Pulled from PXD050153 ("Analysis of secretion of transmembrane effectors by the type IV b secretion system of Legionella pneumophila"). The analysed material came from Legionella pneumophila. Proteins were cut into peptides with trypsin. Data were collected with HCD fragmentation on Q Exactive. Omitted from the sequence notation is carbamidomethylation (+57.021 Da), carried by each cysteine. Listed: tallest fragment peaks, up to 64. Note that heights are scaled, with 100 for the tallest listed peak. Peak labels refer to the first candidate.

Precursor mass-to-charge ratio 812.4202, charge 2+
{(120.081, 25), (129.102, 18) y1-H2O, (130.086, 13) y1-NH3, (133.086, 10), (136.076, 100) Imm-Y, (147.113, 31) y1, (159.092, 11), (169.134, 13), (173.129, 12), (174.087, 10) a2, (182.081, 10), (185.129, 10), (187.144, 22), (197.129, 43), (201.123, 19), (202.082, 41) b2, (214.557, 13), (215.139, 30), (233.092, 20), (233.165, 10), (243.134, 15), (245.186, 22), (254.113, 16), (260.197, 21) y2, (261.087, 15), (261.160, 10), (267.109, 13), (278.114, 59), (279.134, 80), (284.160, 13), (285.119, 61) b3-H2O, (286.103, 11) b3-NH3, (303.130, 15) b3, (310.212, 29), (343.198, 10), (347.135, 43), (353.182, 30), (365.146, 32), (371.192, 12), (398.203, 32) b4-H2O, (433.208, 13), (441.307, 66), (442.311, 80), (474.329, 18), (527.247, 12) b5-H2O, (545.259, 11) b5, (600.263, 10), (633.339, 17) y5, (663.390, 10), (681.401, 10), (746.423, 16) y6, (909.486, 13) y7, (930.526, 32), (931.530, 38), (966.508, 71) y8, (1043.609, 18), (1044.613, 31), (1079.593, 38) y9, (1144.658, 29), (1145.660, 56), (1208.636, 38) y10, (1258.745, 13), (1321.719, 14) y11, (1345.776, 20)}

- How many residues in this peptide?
  It has 14 residues.

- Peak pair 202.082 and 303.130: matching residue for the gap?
  gap=101.048; residue=threonine (T); residue mass=101.048

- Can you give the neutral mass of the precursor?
  The m/z less the proton mass (1.00728), all multiplied by 2, is 1622.826 Da.

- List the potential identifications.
  NSTIEIGYLNQMIK (confidence 90%)
Further peaks fit a co-eluting peptide: YNSLTINNDITLLK (2+), giving b2 278.114, b3 365.146, y4 474.329, y8 930.526, y9 1043.609, y10 1144.658